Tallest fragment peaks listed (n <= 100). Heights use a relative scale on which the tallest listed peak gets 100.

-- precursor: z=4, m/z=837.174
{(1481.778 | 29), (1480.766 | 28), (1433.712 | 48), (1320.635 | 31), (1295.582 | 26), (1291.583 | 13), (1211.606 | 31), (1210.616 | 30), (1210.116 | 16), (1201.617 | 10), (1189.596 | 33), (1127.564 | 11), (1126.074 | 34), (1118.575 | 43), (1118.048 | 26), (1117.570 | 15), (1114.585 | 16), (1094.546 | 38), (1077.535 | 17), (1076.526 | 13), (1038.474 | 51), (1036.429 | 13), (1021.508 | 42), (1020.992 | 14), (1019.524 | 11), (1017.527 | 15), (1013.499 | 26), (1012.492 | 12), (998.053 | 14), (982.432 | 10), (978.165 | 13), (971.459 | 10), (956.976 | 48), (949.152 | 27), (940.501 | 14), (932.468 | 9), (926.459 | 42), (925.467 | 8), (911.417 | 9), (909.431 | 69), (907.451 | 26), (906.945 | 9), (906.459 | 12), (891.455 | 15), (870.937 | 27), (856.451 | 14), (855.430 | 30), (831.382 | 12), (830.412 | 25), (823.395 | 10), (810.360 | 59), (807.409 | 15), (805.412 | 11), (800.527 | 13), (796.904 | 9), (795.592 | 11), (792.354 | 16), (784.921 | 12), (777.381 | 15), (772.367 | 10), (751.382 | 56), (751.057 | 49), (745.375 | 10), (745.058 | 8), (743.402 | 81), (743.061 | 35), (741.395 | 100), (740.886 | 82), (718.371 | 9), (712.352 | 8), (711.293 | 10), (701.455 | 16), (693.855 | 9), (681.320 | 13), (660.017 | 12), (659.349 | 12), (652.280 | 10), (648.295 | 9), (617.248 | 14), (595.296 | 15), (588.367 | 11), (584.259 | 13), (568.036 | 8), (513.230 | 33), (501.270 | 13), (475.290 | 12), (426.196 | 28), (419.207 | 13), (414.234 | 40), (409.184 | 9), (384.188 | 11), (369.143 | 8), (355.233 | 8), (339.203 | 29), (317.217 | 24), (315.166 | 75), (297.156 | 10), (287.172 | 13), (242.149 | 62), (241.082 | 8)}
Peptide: NSLVSPAQEPAPLQTAMEPQTTVVHNATDGIK picked at isotope +1 - 90%
Modified residues: none
Molecular formula: C143H234N40O50S
Source protein: Calcium/calmodulin-dependent protein kinase type II subunit gamma (CAMK2G, Q13555)
Precursor neutral mass: 3344.667 Da (M+1 peak)
Stretches of unproven order: N1-L3, P6-E9, P10-A11, P19-V24, N26-D29, G30-K32
Labelled peaks: 287.172: a3, 297.156: b3-H2O, 315.166: b3, 317.217: y3, 339.203: PLQ internal, 384.188: SPAQ internal, 414.234: b4, 419.207: y8-H2O++, 426.196: PAQE internal, 501.270: b5, 718.371: y7, 740.886: y14++, 751.057: y21+++, 796.904: y15-NH3++, 805.412: y15++, 855.430: y8, 870.937: y16++, 906.459: y17++, 909.431: b9-NH3, 926.459: b9, 956.976: y18++, 1012.492: y19-NH3++, 1020.992: y19++, 1076.526: b11-H2O, 1077.535: y20++, 1094.546: b11, 1117.570: y21-NH3++, 1126.074: y21++, 1201.617: y23-NH3++, 1210.116: y23++, 1210.616: y23++ iso1, 1480.766: y14, 1481.778: y14 iso1

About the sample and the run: The sample under study is from Homo sapiens. Conditions of this sample: strain: U2OS; extract: His10-SUMO-2 conjugate purification (denaturing). Digest: trypsin. The spectra were recorded with HCD fragmentation.